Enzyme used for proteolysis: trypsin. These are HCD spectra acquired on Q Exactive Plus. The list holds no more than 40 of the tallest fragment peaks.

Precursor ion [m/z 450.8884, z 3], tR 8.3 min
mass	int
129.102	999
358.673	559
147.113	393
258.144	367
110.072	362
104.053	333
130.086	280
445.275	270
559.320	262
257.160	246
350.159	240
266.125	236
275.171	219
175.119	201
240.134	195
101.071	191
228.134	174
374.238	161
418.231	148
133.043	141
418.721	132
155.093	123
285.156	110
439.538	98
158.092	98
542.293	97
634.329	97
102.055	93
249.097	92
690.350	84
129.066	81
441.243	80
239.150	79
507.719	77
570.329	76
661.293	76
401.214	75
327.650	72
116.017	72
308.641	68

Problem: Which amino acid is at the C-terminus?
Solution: K, that is, lysine.

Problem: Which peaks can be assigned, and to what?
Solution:
* 147.113 = y1 +K
* 275.171 = y2 +Q
* 374.238 = y3 +V
* 445.275 = y4 +A
* 559.320 = y5 +N
* 690.350 = y6 +M
* 129.102 = b2^2 +KK
* 661.293 = b5 +EDC[Carbamidomethyl]
* 130.086 = y1-17
* 257.160 = y2-18
* 258.144 = y2-17
* 542.293 = y5-17
* 228.134 = int(VQ)
* 285.156 = int(NAV)
* 101.071 = Q immonium
* 102.055 = E immonium
* 104.053 = M immonium
* 133.043 = C(cam) immonium

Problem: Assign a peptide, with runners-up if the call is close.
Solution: {"KKEDC[Carbamidomethyl]MNAVQK": "very strong"}

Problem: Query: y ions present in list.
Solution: y1, y2, y3, y4, y5 and y6.

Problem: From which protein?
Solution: 2,4-dienoyl-CoA reductase [(3E)-enoyl-CoA-producing] (AXG93_517s1190, A0A176VKY1), residues 74 to 84.